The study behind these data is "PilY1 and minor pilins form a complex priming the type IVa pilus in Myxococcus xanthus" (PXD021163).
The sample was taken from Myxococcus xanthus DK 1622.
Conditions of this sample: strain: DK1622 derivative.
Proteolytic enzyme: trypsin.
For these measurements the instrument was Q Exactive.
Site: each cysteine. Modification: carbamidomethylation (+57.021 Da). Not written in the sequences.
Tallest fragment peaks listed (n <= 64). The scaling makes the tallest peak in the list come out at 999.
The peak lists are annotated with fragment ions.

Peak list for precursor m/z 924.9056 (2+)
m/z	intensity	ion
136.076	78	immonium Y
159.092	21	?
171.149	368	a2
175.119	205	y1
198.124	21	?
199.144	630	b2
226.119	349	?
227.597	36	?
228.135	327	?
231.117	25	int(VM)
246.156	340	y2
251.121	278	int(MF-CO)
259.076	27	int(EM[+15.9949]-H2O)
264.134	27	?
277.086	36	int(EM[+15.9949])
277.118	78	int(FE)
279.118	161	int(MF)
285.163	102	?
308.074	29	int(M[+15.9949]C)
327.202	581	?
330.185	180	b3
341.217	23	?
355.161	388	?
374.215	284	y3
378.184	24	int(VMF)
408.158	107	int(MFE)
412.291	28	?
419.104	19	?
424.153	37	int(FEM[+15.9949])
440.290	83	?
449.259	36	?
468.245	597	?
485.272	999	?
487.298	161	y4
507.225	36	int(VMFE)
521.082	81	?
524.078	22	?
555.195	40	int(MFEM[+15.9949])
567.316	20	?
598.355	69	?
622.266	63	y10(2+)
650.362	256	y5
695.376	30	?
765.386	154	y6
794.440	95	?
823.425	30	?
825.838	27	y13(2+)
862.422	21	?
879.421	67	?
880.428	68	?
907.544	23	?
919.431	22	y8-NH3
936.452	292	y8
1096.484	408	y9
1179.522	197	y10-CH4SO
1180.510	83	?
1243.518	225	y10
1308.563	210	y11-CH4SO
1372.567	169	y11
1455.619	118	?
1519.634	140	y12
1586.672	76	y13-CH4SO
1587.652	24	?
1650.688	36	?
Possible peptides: {"VVMFEM[+15.9949]CGNDYLQAR": 0.99}
PTMs: oxidation on M6; Calculated monoisotopic mass: 1847.8005 Da; Cleavages seen: 12 of 14; Protein: SGNH/GDSL hydrolase family protein (MXAN_0133, Q1DG08); Location: 122-136; Protein's organism: Myxococcus xanthus; Order not shown by the fragments: G8-N9